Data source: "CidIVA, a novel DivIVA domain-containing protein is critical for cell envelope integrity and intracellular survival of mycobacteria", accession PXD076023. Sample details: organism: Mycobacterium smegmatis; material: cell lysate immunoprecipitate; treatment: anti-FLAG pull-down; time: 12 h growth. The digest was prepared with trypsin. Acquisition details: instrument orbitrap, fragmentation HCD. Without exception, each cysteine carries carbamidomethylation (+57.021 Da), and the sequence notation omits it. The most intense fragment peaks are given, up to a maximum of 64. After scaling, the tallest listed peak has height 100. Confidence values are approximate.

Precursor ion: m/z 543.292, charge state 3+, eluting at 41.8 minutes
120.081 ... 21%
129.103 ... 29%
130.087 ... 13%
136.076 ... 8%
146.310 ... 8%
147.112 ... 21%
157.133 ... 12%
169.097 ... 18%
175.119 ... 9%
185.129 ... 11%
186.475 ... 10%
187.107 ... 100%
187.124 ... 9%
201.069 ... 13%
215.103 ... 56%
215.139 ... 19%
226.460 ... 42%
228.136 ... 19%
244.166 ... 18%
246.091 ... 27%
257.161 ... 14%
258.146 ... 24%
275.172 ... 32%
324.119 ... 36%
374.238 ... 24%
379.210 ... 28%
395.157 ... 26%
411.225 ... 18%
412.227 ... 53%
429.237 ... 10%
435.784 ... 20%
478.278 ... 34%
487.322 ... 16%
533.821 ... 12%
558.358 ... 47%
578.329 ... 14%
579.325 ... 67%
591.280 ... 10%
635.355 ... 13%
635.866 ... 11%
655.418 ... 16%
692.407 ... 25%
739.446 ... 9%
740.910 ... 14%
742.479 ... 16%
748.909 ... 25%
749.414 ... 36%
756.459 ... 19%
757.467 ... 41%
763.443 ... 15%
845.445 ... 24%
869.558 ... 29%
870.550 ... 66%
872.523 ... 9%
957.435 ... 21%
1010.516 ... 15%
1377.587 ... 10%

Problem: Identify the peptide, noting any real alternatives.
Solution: MNLNHFEAIALVQK, probability 99%

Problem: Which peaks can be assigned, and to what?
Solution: 558.358 is y5 | 749.414 is y13²⁺+i | 275.172 is y2 | 129.103 is y1-H2O | 246.091 is b2 | 748.909 is y13²⁺ | 374.238 is y3 | 258.146 is y2-NH3 | 957.435 is b8 | 147.112 is y1 | 120.081 is imm F | 244.166 is y4²⁺ | 742.479 is y7 | 487.322 is y4 | 257.161 is y2-H2O | 578.329 is y10²⁺ | 130.087 is y1-NH3 | 635.355 is y11²⁺